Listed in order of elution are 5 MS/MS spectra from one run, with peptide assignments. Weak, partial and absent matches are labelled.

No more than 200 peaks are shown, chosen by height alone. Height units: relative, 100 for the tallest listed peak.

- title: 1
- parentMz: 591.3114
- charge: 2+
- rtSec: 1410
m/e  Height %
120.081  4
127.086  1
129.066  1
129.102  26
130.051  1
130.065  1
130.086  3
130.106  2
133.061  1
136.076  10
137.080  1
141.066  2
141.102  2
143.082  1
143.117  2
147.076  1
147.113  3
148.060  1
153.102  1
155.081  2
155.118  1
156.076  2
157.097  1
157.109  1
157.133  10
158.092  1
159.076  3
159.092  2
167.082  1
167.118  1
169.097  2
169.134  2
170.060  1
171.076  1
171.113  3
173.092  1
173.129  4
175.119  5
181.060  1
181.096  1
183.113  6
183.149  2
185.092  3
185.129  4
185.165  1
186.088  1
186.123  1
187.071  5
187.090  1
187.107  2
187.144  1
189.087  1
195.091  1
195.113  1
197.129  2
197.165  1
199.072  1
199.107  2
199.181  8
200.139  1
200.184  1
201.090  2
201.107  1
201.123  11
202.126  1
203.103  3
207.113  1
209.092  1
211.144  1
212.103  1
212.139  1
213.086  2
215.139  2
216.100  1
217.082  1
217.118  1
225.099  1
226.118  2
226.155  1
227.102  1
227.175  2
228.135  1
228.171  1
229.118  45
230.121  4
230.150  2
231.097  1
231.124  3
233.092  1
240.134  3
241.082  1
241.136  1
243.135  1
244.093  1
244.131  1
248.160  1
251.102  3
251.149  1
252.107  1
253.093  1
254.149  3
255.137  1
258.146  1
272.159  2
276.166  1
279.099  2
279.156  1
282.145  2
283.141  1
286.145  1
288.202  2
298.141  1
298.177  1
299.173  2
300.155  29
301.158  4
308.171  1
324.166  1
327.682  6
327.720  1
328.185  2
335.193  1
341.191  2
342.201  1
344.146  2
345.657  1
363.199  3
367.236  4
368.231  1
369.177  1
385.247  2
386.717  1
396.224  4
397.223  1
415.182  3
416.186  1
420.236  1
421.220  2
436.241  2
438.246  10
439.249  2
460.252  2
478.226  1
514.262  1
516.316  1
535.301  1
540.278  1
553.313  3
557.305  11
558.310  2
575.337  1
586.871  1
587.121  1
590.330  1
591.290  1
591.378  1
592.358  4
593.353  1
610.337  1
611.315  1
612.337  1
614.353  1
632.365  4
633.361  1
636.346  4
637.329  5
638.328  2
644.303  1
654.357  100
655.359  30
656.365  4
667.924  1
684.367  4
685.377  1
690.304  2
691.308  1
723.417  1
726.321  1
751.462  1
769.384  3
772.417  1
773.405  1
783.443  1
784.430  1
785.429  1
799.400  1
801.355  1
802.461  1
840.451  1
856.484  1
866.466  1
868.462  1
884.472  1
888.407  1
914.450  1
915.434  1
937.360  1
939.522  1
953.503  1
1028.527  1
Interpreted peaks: no assignments
Matches: no reliable match

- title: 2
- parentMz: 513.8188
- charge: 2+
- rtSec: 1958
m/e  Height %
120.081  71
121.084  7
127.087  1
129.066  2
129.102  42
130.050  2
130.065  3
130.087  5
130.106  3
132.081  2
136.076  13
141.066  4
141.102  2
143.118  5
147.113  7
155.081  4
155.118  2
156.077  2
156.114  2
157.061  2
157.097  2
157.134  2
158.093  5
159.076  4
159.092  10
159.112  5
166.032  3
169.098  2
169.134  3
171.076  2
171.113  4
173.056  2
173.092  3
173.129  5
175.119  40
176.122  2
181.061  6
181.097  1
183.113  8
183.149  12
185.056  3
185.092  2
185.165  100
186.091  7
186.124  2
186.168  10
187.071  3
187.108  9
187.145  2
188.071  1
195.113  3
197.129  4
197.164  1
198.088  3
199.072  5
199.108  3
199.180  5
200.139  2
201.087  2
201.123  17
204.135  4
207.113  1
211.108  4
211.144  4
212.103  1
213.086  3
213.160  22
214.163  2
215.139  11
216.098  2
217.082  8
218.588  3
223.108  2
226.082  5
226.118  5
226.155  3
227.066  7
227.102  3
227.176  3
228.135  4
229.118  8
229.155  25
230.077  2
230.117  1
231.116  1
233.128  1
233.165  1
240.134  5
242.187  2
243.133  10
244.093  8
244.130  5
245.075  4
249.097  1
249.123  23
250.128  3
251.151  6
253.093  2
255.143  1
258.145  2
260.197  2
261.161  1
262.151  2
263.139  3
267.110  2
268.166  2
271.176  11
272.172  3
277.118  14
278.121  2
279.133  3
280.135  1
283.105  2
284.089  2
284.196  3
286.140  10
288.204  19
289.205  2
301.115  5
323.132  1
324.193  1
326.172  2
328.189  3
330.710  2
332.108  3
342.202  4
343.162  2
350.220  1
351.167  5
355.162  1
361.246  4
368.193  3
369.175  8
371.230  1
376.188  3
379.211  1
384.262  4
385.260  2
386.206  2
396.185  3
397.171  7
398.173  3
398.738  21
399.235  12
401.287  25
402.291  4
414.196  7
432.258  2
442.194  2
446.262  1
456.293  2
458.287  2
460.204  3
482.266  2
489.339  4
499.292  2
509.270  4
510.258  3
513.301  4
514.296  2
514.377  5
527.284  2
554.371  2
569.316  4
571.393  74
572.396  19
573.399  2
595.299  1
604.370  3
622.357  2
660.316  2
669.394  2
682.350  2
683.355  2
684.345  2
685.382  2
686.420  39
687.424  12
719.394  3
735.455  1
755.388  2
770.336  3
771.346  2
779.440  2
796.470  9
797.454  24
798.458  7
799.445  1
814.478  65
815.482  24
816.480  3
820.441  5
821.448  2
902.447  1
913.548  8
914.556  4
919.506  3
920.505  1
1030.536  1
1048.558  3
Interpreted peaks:
175.119: y1
288.204: y2
401.287: y3
571.393: y5
686.420: y6
814.478: y7
913.548: y8
213.160: b2
158.093: y1-NH3
271.176: y2-NH3
384.262: y3-NH3
554.371: y5-NH3
669.394: y6-NH3
796.470: y7-H2O
797.454: y7-NH3
398.738: y7-H2O^2
324.193: b3-NH3
185.165: a2
143.118: int(GL-CO)
171.113: int(GL)
173.056: int(DG)
199.180: int(LI-CO)
200.139: int(VQ-CO)
216.098: int(QD-CO)
227.176: int(LI)
228.135: int(VQ)
244.093: int(QD)
284.196: int(GLI)
286.140: int(DGL)
301.115: int(QDG)
343.162: int(VQD)
414.196: int(QDGL)
176.122: y1 iso1
186.168: a2 iso1
214.163: b2 iso1
289.205: y2 iso1
399.235: y7-H2O^2 iso1
402.291: y3 iso1
572.396: y5 iso1
573.399: y5 iso2
687.424: y6 iso1
798.458: y7-NH3 iso1
815.482: y7 iso1
816.480: y7 iso2
914.556: y8 iso1
Matches:
- LVQDGLIIR [99%]
Molecular formula: C46H83N13O13
Precursor mass error: -0.3 ppm

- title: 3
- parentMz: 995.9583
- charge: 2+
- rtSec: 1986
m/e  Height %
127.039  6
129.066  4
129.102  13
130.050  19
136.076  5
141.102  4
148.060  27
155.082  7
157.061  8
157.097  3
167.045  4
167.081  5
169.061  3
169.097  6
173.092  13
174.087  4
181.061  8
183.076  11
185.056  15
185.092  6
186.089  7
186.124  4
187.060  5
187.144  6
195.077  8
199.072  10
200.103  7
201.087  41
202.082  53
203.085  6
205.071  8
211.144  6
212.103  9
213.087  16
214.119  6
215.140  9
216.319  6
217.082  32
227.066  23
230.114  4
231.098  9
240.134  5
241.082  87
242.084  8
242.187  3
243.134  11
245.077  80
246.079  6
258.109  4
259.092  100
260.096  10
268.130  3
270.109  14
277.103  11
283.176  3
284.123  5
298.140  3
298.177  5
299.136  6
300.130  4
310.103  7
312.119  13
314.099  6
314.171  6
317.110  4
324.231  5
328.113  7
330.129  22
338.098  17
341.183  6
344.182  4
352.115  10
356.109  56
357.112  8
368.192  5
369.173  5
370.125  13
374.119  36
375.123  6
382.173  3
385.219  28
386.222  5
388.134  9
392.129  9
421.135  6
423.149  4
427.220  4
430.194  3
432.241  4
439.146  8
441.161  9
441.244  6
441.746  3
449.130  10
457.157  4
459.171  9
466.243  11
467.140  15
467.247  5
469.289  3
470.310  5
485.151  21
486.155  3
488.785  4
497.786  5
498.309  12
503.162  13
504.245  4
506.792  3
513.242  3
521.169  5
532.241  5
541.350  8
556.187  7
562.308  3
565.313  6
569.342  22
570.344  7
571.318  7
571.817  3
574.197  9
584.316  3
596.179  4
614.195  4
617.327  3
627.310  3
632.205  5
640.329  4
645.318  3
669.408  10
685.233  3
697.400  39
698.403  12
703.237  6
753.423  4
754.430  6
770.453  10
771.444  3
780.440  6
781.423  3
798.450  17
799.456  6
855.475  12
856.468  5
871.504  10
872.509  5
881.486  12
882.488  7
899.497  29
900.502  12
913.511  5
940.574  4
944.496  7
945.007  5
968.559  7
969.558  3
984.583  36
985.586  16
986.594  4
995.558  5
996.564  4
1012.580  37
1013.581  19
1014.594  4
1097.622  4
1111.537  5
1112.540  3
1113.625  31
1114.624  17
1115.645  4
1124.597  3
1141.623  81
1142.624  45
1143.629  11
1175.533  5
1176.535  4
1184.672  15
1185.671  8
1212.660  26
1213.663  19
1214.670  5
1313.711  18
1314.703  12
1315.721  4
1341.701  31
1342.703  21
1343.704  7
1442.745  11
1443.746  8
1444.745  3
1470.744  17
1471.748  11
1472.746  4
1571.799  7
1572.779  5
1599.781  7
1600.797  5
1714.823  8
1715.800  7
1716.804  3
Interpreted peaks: no assignments
Matches: no confident match

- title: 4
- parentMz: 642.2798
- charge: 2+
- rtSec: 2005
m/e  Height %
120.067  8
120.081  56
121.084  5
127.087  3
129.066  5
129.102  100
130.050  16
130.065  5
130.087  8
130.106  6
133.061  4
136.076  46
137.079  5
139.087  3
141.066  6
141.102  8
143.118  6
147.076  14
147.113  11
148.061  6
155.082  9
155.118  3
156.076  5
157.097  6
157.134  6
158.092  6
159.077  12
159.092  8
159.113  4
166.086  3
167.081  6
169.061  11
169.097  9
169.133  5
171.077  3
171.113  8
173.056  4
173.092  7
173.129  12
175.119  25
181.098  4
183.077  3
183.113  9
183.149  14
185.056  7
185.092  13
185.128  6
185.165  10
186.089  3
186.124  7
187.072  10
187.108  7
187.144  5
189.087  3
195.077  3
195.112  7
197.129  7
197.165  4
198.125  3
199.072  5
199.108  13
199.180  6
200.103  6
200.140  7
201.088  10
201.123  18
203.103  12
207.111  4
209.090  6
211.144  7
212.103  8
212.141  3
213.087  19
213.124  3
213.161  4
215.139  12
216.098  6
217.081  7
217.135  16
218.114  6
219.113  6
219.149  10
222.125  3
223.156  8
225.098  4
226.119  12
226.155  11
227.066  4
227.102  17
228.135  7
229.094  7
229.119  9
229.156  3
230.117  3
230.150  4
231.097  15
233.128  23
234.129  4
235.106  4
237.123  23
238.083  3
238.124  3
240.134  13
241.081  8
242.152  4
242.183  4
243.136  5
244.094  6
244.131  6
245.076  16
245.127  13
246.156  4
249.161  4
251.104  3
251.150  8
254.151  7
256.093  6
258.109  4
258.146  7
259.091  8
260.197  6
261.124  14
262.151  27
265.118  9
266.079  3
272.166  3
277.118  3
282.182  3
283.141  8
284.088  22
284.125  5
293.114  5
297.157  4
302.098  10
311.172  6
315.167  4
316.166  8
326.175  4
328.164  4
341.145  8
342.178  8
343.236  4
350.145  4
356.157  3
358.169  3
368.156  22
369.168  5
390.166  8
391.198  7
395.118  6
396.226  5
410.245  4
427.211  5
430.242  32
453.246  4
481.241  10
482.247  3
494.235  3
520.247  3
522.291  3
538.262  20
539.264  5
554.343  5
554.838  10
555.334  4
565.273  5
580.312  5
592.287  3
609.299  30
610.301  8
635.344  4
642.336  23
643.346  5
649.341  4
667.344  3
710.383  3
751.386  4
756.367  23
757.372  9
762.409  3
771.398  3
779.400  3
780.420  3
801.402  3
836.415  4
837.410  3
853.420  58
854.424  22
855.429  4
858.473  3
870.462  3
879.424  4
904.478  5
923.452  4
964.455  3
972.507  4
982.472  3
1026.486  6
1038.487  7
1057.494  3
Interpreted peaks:
175.119: y1
262.151: y2
391.198: y3
538.262: y4
609.299: y5
756.367: y6
853.420: y7
427.211: y7^2
982.472: y8
187.072: b2
302.098: b3
158.092: y1-NH3
245.127: y2-NH3
520.247: y4-H2O
964.455: y8-H2O
169.061: b2-H2O
284.088: b3-H2O
159.077: a2
316.166: int(PFA)
120.081: immonium F
121.084: immonium F iso1
539.264: y4 iso1
610.301: y5 iso1
757.372: y6 iso1
854.424: y7 iso1
855.429: y7 iso2
Matches:
- EGDEPFAFESR [99%]
Molecular formula: C56H78N14O21
Precursor mass error: -1.2 ppm

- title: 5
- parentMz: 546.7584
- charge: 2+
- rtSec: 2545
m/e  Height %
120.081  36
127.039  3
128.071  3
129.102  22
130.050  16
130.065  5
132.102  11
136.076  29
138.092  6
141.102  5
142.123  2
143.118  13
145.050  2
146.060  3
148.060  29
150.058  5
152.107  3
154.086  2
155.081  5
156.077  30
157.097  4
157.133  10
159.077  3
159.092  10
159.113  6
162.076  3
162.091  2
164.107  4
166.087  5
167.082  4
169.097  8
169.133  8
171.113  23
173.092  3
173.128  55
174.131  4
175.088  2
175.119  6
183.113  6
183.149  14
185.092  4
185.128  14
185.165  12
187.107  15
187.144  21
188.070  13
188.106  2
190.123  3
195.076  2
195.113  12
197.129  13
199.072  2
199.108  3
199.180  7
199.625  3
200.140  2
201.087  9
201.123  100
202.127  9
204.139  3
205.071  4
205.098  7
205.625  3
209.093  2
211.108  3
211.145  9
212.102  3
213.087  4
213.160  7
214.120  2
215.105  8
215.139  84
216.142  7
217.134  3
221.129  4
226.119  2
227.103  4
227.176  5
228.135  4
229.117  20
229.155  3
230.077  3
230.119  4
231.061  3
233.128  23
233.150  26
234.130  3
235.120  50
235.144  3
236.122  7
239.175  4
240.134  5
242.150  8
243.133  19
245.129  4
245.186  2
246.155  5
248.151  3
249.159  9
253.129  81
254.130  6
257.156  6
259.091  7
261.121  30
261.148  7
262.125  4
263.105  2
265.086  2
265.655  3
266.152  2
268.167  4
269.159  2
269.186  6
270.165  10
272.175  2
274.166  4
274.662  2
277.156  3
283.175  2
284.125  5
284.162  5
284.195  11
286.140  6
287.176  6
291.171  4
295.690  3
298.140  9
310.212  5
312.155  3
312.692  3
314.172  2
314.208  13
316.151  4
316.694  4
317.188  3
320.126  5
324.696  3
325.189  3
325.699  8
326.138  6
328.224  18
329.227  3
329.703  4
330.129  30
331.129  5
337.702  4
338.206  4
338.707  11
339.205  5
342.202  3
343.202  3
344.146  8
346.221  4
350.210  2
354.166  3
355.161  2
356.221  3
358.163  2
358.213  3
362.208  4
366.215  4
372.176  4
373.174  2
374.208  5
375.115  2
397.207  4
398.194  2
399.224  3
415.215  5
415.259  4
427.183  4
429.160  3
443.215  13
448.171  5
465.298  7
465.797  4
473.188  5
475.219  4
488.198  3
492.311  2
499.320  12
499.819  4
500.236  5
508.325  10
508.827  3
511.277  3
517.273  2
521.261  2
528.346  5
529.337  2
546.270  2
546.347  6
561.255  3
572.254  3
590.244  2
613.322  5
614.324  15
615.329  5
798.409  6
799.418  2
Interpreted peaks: no assignments
Matches: unidentified

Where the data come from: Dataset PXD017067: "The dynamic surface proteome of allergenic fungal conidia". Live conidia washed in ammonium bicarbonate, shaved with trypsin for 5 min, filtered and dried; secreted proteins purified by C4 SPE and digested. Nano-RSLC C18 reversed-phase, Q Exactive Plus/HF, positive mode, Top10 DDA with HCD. Sample conditions: organism: Alternaria alternata; material: resting conidia. Proteins were subjected to digestion with trypsin.